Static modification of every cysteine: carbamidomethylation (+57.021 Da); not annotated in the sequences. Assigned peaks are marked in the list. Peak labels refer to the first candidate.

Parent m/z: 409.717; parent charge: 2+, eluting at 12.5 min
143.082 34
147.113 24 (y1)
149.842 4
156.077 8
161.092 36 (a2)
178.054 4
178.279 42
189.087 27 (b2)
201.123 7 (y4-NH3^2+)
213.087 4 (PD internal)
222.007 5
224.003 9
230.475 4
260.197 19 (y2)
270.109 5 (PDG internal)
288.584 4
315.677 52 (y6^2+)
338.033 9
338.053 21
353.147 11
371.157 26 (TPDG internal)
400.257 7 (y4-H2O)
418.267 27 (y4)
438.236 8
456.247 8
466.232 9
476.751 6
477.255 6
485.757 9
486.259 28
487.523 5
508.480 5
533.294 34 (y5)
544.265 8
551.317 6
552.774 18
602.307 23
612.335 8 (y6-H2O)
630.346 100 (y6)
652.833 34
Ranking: {"STPDGTIK": "98%"}
Modified residues: none | Calculated mass: 817.4181 Da | Bonds covered: 5 of 7 | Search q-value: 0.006 | From protein: Breast cancer type 2 susceptibility protein (BRCA2, P51587) | Neutral mass: 817.419 Da

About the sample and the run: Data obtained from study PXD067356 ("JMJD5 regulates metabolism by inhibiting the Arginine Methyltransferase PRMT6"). Organisms in this study: Homo sapiens and Mus musculus. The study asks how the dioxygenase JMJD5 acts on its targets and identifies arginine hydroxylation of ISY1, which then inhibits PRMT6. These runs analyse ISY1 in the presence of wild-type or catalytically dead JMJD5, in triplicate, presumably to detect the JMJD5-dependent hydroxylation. Conditions of this sample: genotype: JMJD5 wild type. Enzyme: trypsin. Fragmentation: HCD; instrument: Orbitrap Fusion Lumos.